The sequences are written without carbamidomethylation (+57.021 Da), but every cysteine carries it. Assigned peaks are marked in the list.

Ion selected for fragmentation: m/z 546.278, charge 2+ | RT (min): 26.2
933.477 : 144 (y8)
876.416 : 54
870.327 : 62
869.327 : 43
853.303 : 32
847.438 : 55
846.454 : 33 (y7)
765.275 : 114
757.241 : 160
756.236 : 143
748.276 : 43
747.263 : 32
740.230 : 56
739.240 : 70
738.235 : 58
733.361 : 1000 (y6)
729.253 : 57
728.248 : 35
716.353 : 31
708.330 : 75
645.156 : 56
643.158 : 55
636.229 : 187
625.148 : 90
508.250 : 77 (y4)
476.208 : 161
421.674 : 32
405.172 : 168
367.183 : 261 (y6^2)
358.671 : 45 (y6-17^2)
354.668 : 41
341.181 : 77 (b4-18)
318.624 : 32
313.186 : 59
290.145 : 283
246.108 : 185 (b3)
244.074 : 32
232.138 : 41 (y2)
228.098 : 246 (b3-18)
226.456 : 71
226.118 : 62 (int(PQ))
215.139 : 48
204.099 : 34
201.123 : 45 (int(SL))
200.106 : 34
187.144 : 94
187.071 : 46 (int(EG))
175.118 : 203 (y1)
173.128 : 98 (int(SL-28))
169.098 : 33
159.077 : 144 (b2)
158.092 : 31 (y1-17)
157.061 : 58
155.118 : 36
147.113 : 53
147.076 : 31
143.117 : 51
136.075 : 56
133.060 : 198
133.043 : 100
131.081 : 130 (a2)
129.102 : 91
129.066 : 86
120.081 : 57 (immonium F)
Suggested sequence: SASLPQFEGR (confidence 0.99)
Backbone bonds with an ion: 6 of 9; Peptide ends: one end was not made by the enzyme; Order taken from the database: S1-A2, P5-Q6, F7-E8

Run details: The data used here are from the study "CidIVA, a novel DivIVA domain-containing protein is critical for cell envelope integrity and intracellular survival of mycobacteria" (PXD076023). The study examines the function of DivIVA-domain proteins of Mycobacterium smegmatis, here the interaction partners of Msm5083 in lipid biogenesis. Anti-FLAG immunoprecipitates from a strain expressing 3XFLAG-tagged Msm5083 and from a control strain carrying the empty 3XFLAG vector, both grown 12 h, were compared in four biological replicates each. Sample conditions: organism: Mycobacterium smegmatis; material: cell lysate immunoprecipitate; treatment: anti-FLAG pull-down; time: 12 h growth. The peptides result from digestion with trypsin. The fragmentation method was HCD, and the measurements were made on orbitrap.